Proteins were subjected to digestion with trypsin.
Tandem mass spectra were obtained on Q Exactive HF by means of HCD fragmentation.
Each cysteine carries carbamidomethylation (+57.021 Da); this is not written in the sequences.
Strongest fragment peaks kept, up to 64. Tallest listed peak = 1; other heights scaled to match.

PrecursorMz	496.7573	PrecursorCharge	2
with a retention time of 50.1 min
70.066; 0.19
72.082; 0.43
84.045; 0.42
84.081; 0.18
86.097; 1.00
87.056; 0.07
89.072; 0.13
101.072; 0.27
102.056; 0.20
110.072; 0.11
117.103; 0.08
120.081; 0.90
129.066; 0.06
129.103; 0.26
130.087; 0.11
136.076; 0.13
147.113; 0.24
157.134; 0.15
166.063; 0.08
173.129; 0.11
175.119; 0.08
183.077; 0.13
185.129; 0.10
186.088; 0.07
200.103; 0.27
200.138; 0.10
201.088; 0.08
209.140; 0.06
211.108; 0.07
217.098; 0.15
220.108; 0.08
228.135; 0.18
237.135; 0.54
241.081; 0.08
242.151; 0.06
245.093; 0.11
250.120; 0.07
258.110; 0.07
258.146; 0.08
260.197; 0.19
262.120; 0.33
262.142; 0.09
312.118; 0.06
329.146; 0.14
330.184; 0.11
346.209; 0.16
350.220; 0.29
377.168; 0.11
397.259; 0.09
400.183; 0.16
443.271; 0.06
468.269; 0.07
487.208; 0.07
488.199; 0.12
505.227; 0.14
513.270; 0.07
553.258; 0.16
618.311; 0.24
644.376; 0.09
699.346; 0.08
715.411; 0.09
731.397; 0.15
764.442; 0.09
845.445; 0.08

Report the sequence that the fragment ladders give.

The precursor at m/z 496.7573 with charge 2+ has a neutral mass of 991.500 Da.

Stepping through the y ions from the C-terminus, beginning from water plus a proton (19.018):
y1 147.113: +128.095 = K
y2 262.142: +115.029 = D
y3 377.168: +115.026 = D
y4 505.227: +128.059 = Q
y5 618.311: +113.084 = L/I
y6 731.397: +113.086 = L/I
y7 845.445: +114.048 = N
Going from the last y ion to the whole peptide (MH+): 147.06 = F

matched_peptide = FNIIQDDK; calculated_mass = 991.497 Da. The mass differences alone cannot distinguish L from I.

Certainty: 99%
Assigned peaks: 84.045 [immonium Q-17]; 84.081 [immonium K-17]; 86.097 [immonium L/I]; 87.056 [immonium N]; 101.072 [immonium Q]; 120.081 [immonium F]; 129.103 [y1-18]; 130.087 [y1-17]; 147.113 [y1]; 245.093 [b2-17]; 262.120 [b2]; 262.142 [y2]; 377.168 [y3]; 488.199 [y4-17]; 505.227 [y4]; 618.311 [y5]; 731.397 [y6]; 845.445 [y7]
Likely also present: AQEAIQEAANIAQK (3+, m/z 495.60): 200.103 [b2]; 329.146 [b3]; 346.209 [y3]; 400.183 [b4]; 513.270 [b5]; 644.376 [y6]; 715.411 [y7]